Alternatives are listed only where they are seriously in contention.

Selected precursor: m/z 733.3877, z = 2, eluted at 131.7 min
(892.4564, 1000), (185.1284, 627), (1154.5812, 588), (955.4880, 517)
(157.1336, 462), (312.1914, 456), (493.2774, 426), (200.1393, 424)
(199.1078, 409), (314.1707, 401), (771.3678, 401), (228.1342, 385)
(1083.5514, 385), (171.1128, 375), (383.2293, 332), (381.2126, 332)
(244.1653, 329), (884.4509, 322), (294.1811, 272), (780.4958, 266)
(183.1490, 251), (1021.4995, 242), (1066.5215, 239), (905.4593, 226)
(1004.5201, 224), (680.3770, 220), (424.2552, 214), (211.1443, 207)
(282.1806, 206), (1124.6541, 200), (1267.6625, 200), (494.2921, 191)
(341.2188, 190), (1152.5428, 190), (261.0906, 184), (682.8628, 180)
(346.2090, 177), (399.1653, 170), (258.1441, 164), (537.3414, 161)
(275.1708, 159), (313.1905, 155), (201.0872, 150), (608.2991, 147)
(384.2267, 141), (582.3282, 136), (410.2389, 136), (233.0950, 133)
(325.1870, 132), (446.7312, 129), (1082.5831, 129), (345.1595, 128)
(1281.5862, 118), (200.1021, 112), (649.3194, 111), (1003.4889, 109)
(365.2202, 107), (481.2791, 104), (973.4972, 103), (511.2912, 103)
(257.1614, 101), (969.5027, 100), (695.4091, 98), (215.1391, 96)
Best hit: TPLAQAIYDFAQK
Conf.: high
Other candidates: none
PTMs: none
Molecular formula: C68H104N16O20
Monoisotopic mass: 1464.7613 Da
Mass error: -0.3 ppm
Explained intensity: 55%
Backbone bonds with an ion: 11 of 12
Identified fragments: 157.1336 int LA-CO | 171.1128 a2 | 183.1490 int PL-CO | 185.1284 int LA | 199.1078 b2 | 200.1021 int AQ | 211.1443 int PL | 257.1614 y2-H2O | 258.1441 y2-NH3 | 275.1708 y2 | 282.1806 int PLA | 294.1811 b3-H2O | 312.1914 b3 | 346.2090 y3 | 365.2202 b4-H2O | 383.2293 b4 | 384.2267 int LAQA | 410.2389 int PLAQ | 481.2791 int PLAQA | 493.2774 y4 | 511.2912 b5 | 582.3282 b6 | 608.2991 y5 | 682.8628 y12++ | 695.4091 b7 | 771.3678 y6 | 884.4509 y7 | 955.4880 y8 | 973.4972 b9 | 1066.5215 y9-NH3 | 1083.5514 y9 | 1154.5812 y10 | 1267.6625 y11

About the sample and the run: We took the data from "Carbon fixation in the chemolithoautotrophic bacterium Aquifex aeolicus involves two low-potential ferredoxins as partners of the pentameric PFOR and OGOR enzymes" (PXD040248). Sampled organism(s): Aquifex aeolicus. Sample conditions: strain: VF5; material: cells; medium: SME mineral medium with thiosulfate under H2/CO2; time: late exponential phase; extract: total protein extract (5% SDS), S-Trap digestion. Enzyme: trypsin. Acquisition: HCD on Q Exactive.